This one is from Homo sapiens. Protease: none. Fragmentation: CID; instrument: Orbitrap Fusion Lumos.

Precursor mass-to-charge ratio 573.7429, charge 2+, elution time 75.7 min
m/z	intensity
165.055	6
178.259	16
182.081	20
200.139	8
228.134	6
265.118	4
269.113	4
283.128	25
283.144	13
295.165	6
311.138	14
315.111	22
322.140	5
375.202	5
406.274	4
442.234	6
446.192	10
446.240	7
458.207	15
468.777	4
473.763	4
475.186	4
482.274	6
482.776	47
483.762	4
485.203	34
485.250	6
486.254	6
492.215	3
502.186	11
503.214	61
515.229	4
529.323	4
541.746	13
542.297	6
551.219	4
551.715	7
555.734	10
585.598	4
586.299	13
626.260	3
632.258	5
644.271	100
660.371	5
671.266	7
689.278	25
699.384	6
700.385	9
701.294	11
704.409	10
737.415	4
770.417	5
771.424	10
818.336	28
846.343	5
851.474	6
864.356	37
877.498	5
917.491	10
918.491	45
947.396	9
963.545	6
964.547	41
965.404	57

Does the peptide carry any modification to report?
No, none.

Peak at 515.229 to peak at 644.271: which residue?
For a gap of 129.042, the match is glutamate (E), with residue mass 129.043.

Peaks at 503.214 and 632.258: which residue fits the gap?
The gap amounts to 129.044; the matching residue is glutamate (E) at residue mass 129.043.

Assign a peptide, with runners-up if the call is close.
1. YFFGEGYTY | 99%

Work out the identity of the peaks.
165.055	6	?
178.259	16	?
182.081	20	y1
200.139	8	?
228.134	6	?
265.118	4	y2-H2O
269.113	4	?
283.128	25	y2
283.144	13	a2
295.165	6	?
311.138	14	b2
315.111	22	?
322.140	5	internal GYT
375.202	5	?
406.274	4	?
442.234	6	?
446.192	10	y3
446.240	7	?
458.207	15	b3
468.777	4	?
473.763	4	?
475.186	4	?
482.274	6	?
482.776	47	?
483.762	4	?
485.203	34	y4-H2O
485.250	6	?
486.254	6	?
492.215	3	?
502.186	11	?
503.214	61	y4
515.229	4	b4
529.323	4	?
541.746	13	?
542.297	6	?
551.219	4	?
551.715	7	?
555.734	10	?
585.598	4	?
586.299	13	?
626.260	3	b5-H2O
632.258	5	y5
644.271	100	b5
660.371	5	?
671.266	7	y6-H2O
689.278	25	y6
699.384	6	?
700.385	9	?
701.294	11	b6
704.409	10	?
737.415	4	?
770.417	5	?
771.424	10	?
818.336	28	y7-H2O
846.343	5	b7-H2O
851.474	6	?
864.356	37	b7
877.498	5	?
917.491	10	?
918.491	45	?
947.396	9	b8-H2O
963.545	6	?
964.547	41	?
965.404	57	b8
Probably co-isolated: NIFAITFRY (2+, m/z 572.81): 228.134: b2, 375.202: b3, 446.240: b4, 485.250: y3, 586.299: y4, 660.371: b6, 699.384: y5, 770.417: y6, 917.491: y7, 963.545: b8